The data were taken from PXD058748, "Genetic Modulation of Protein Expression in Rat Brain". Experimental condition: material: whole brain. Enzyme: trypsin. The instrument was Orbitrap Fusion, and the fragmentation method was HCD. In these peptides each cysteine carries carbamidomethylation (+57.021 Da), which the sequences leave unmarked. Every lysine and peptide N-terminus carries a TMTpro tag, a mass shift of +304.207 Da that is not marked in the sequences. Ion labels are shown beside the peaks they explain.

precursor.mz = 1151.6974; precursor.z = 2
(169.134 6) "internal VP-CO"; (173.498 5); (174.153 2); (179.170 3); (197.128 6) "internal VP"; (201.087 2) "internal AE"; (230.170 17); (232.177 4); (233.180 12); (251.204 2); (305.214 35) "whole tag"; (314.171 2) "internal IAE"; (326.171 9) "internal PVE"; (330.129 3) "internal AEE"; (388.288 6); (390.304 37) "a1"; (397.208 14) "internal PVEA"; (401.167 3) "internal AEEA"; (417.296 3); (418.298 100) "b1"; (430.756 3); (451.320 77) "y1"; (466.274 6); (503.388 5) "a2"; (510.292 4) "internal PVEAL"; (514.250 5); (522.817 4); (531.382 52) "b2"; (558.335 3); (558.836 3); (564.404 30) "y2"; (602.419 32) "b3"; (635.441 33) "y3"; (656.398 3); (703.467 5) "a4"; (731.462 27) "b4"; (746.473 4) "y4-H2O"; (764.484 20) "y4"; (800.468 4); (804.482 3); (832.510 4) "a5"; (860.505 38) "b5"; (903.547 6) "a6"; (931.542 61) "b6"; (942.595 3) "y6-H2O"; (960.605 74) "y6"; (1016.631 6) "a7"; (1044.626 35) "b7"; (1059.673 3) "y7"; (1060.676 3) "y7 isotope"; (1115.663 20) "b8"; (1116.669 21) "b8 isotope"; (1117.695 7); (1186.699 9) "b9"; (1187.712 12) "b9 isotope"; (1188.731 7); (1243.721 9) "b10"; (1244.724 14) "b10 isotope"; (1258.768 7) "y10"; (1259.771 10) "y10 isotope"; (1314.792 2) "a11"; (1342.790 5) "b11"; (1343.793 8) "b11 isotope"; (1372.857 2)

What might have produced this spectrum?
1. IIAEEAIAAGVPVEALK (0.99)

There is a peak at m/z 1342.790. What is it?
Ion b11 is the peak at m/z 1342.790: the first 11 residues (IIAEEAIAAGV), charge 1+.

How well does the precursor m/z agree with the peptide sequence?
The computed m/z is 1151.6975; the error is therefore -0.1 ppm.

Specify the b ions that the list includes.
b1, b2, b3, b4, b5, b6, b7, b8, b9, b10 and b11.